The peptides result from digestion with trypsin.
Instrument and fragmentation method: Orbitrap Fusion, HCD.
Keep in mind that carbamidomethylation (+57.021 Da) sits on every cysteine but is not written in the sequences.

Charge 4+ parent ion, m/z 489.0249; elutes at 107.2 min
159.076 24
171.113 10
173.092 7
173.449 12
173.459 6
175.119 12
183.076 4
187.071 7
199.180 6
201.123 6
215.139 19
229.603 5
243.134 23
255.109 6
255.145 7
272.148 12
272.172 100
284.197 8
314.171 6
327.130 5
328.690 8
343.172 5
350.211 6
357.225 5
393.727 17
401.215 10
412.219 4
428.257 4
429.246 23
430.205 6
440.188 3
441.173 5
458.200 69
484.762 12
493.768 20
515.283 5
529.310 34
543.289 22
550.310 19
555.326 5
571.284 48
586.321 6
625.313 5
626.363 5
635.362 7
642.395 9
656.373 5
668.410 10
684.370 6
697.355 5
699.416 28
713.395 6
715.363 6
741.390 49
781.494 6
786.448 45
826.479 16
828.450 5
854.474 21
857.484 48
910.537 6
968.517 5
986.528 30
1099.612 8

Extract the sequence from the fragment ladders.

In neutral form, the 4+ precursor at m/z 489.0249 has a mass of 1952.070 Da.

y fragments, read from the C-terminus, starting with one water and one proton (19.018):
y1 175.119: +156.101 = R
y2 272.172: +97.053 = P
y3 401.215: +129.043 = E
y4 529.310: +128.095 = K
y5 642.395: +113.085 = L/I
y6 699.416: +57.021 = G
y7 786.448: +87.032 = S
y8 857.484: +71.036 = A
y9 986.528: +129.044 = E
y10 1099.612: +113.084 = L/I
Going from the last y ion to the whole peptide (MH+): 853.47 = a gap of unknown composition

From a start of one proton (1.007), the b ions read from the N-terminal end:
b(n) 187.071: +186.064 = possibly W, or A + D, or E + G
b(n) 458.200: +271.129 = possibly D + R
b(n) 571.284: +113.084 = L/I
b(n) 684.370: +113.086 = L/I
b(n) 741.390: +57.020 = G
b(n) 854.474: +113.084 = L/I

Combined: <186.064><271.129>LLGLLEASGLKEPR. These steps give only the mass of each gap. L = Leu or Ile.

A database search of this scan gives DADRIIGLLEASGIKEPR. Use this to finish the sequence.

186.064: DA, 186.064 by calculation
271.129: DR, 271.128 by calculation
Whole peptide: calculated 1952.069 Da, measured 1952.070.

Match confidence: very strong
Matched peaks:
* 159.076 = a2
* 171.113 = internal IG
* 175.119 = y1
* 187.071 = b2
* 215.139 = internal LE-CO
* 229.603 = b4 2+
* 243.134 = internal LE
* 255.145 = y2-NH3
* 272.172 = y2
* 284.197 = internal IIG
* 314.171 = internal LEA
* 343.172 = internal ADR
* 350.211 = y6 2+
* 393.727 = y7 2+
* 401.215 = y3
* 429.246 = y8 2+
* 430.205 = a4
* 440.188 = b4-H2O
* 441.173 = b4-NH3
* 458.200 = b4
* 493.768 = y9 2+
* 529.310 = y4
* 543.289 = a5
* 550.310 = y10 2+
* 571.284 = b5
* 626.363 = y12-H2O 2+
* 635.362 = y12 2+
* 642.395 = y5
* 656.373 = a6
* 684.370 = b6
* 699.416 = y6
* 713.395 = a7
* 741.390 = b7
* 786.448 = y7
* 826.479 = a8
* 854.474 = b8
* 857.484 = y8
* 968.517 = y9-H2O
* 986.528 = y9
* 1099.612 = y10